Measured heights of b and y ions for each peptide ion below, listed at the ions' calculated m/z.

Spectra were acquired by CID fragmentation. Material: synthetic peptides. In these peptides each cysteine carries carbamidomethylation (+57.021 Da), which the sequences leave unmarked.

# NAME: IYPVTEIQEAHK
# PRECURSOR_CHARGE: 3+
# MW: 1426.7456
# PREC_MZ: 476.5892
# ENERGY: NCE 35
	147.113   0.001 = y1
	178.108   0.001 = y3++
	277.155   0.095 = b2
	284.172   0.001 = y2
	306.659   0.001 = y5++
	355.209   0.002 = y3
	363.201   0.003 = y6++
	374.207   0.001 = b3
	427.722   0.001 = y7++
	484.251   0.001 = y4
	527.780   0.005 = y9++
	576.306   1.000 = y10++
	612.310   0.003 = y5
	641.327   0.002 = b11++
	657.838   0.026 = y11++
	703.366   0.001 = b6
	725.394   0.001 = y6
	816.450   0.001 = b7
	854.437   0.001 = y7
	955.484   0.002 = y8
	1073.551   0.001 = b9

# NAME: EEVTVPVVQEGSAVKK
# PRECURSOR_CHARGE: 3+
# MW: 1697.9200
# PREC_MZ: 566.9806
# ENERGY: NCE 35
	223.160   0.008 = y4++
	259.092   0.029 = b2
	275.208   0.031 = y2
	295.187   0.010 = y6++
	358.161   0.032 = b3
	359.708   0.032 = y7++
	374.276   0.015 = y3
	445.313   0.025 = y4
	473.272   0.063 = y9++
	532.345   0.051 = y5
	558.277   0.370 = b5
	571.332   0.233 = y11++
	589.367   0.046 = y6
	620.867   0.577 = y12++
	655.330   0.086 = b6
	671.390   1.000 = y13++
	718.409   0.104 = y7
	720.925   0.305 = y14++
	754.398   0.033 = b7
	776.914   0.059 = b15++
	785.446   0.224 = y15++
	846.468   0.031 = y8
	853.467   0.010 = b8
	945.536   0.070 = y9
	981.525   0.006 = b9
	1044.605   0.006 = y10
	1110.568   0.002 = b10
	1141.658   0.001 = y11
	1325.658   0.002 = b13

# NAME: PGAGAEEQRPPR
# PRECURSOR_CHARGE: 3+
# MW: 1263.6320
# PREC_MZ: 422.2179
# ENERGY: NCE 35
	155.081   0.047 = b2
	175.119   0.002 = y1
	185.116   0.002 = y3++
	226.119   0.026 = b3
	263.166   0.003 = y4++
	272.172   0.001 = y2
	283.140   0.009 = b4
	327.196   0.193 = y5++
	354.177   0.009 = b5
	369.224   0.020 = y3
	391.717   0.072 = y6++
	448.715   0.018 = b9++
	456.238   0.028 = y7++
	483.220   0.017 = b6
	491.757   0.032 = y8++
	497.241   0.003 = b10++
	520.268   0.232 = y9++
	525.326   0.003 = y4
	545.767   0.004 = b11++
	555.786   0.450 = y10++
	584.297   1.000 = y11++
	612.262   0.035 = b7
	653.384   0.002 = y5
	740.321   0.001 = b8
	782.427   0.001 = y6
	896.422   0.001 = b9

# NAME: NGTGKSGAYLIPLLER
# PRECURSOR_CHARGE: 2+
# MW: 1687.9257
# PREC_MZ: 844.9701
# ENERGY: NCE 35
	273.119   0.011 = b3
	304.162   0.011 = y2
	330.141   0.010 = b4
	337.167   0.001 = b8++
	417.246   0.022 = y3
	458.236   0.042 = b5
	475.241   0.005 = b10++
	530.330   0.026 = y4
	544.329   0.002 = y9++
	545.268   0.052 = b6
	580.309   0.004 = b12++
	602.289   0.019 = b7
	616.356   0.005 = y11++
	627.382   1.000 = y5
	673.326   0.059 = b8
	680.403   0.085 = y12++
	693.393   0.002 = b14++
	708.914   0.181 = y13++
	740.466   0.274 = y6
	759.438   0.044 = y14++
	787.949   0.121 = y15++
	836.390   0.049 = b9
	853.551   0.229 = y7
	949.474   0.100 = b10
	1016.614   0.333 = y8
	1062.558   0.351 = b11
	1087.651   0.113 = y9
	1144.672   0.369 = y10
	1159.611   0.010 = b12
	1231.704   0.641 = y11
	1272.695   0.014 = b13
	1359.799   0.027 = y12
	1385.779   0.014 = b14
	1416.821   0.048 = y13
	1514.821   0.030 = b15
	1517.869   0.003 = y14

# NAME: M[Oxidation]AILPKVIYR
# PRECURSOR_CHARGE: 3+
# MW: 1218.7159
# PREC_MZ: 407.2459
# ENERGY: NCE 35
	175.119   0.013 = y1
	219.080   0.266 = b2
	226.137   0.126 = y3++
	275.671   0.270 = y4++
	332.164   0.185 = b3
	335.701   0.098 = b6++
	338.182   0.268 = y2
	339.719   0.126 = y5++
	385.236   0.074 = b7++
	388.245   0.783 = y6++
	441.778   0.013 = b8++
	444.787   0.707 = y7++
	445.248   0.531 = b4
	451.266   0.279 = y3
	501.329   1.000 = y8++
	523.309   0.010 = b9++
	536.847   0.692 = y9++
	542.301   0.190 = b5
	550.335   0.261 = y4
	670.396   0.067 = b6
	678.430   0.015 = y5
	769.464   0.012 = b7
	775.482   0.031 = y6
	888.567   0.004 = y7

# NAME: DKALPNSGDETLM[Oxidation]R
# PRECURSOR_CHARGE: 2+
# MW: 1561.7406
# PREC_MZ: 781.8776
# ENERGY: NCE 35
	244.129   0.021 = b2
	315.166   0.048 = b3
	322.154   0.021 = y2
	363.693   0.008 = b7++
	392.203   0.013 = b8++
	419.192   0.012 = y7++
	428.250   0.244 = b4
	435.238   0.016 = y3
	514.238   0.006 = b10++
	525.303   0.018 = b5
	536.286   0.059 = y4
	568.256   0.090 = y10++
	621.304   0.012 = b12++
	624.798   0.051 = y11++
	639.346   0.020 = b6
	660.317   0.011 = y12++
	665.329   0.095 = y5
	724.364   0.174 = y13++
	726.378   0.019 = b7
	837.377   0.039 = y7
	898.427   0.072 = b9
	924.409   0.038 = y8
	1027.469   0.029 = b10
	1038.452   0.031 = y9
	1128.517   0.011 = b11
	1135.505   1.000 = y10
	1241.601   0.006 = b12
	1248.589   0.072 = y11
	1319.626   0.088 = y12
	1388.636   0.017 = b13

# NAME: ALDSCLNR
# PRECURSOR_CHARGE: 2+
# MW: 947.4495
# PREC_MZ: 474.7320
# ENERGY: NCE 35
	175.119   0.034 = y1
	185.128   0.212 = b2
	281.642   0.006 = y4++
	289.162   0.104 = y2
	300.155   0.130 = b3
	325.158   0.004 = y5++
	382.671   0.077 = y6++
	387.187   0.054 = b4
	402.246   0.102 = y3
	439.213   0.071 = y7++
	547.218   0.053 = b5
	562.277   0.108 = y4
	649.309   0.264 = y5
	660.302   0.054 = b6
	764.336   1.000 = y6
	774.345   0.038 = b7
	877.420   0.003 = y7

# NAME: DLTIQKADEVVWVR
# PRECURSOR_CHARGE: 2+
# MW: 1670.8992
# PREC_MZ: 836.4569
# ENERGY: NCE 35
	274.187   0.024 = y2
	330.166   0.104 = b3
	443.237   0.057 = b8++
	443.250   0.057 = b4
	460.267   0.242 = y3
	487.259   0.002 = y8++
	551.306   0.062 = y9++
	557.293   0.007 = b10++
	559.335   0.194 = y4
	571.309   0.034 = b5
	606.827   0.190 = b11++
	615.336   0.072 = y10++
	658.404   0.174 = y5
	671.878   0.228 = y11++
	699.404   0.024 = b6
	722.401   0.410 = y12++
	749.401   0.004 = b13++
	770.441   0.219 = b7
	778.943   0.597 = y13++
	787.446   0.316 = y6
	885.468   0.173 = b8
	902.473   0.381 = y7
	973.510   1.000 = y8
	1014.510   0.055 = b9
	1101.605   0.647 = y9
	1113.579   0.055 = b10
	1212.647   0.294 = b11
	1229.664   0.423 = y10
	1342.748   0.063 = y11
	1398.726   0.029 = b12
	1443.795   0.021 = y12
	1497.795   0.052 = b13